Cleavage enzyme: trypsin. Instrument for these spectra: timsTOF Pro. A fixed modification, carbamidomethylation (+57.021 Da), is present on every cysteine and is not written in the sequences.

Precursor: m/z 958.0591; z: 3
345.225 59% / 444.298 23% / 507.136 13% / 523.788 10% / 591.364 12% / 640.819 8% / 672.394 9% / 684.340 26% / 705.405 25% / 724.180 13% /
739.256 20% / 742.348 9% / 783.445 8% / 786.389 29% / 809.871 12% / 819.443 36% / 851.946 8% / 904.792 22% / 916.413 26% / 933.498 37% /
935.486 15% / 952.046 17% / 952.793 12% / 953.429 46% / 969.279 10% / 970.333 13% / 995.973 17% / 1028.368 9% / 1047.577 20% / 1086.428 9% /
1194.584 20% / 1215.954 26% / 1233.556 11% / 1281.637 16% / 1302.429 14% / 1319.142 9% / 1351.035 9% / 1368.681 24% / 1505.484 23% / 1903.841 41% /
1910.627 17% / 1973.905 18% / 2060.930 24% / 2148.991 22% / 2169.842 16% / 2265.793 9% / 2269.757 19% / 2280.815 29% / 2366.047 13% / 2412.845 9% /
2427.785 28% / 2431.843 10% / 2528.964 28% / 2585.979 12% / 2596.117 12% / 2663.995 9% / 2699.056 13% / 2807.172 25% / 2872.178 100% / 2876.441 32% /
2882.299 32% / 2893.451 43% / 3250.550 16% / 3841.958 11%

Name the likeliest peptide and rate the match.
CDACGCSASGGSMGFSSM(ox)LNNNFVGLR
Certainty: good

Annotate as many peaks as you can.
m/z 345.225: y3
m/z 444.298: y4
m/z 507.136: b4
m/z 523.788: y9++
m/z 591.364: y5
m/z 640.819: y11++
m/z 684.340: y12++
m/z 705.405: y6
m/z 724.180: b6
m/z 786.389: y14++
m/z 819.443: y7
m/z 933.498: y8
m/z 952.046: precursor-H2O+++
m/z 969.279: b9
m/z 995.973: y19++
m/z 1505.484: b15
m/z 1903.841: y18
m/z 1973.905: y19-NH3
m/z 2148.991: y21
m/z 2366.047: y23
m/z 2872.178: precursor

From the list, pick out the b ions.
b4, b6, b9 and b15.

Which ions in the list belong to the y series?
y3, y4, y5, y6, y7, y8, y9, y11, y12, y14, y18, y19, y21 and y23.

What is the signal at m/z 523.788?
m/z: 523.788 | Ion: y9++ | Description: the last 9 residues (LNNNFVGLR), charge 2+

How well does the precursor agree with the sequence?
The computed m/z is 958.0574; the error is therefore +1.8 ppm.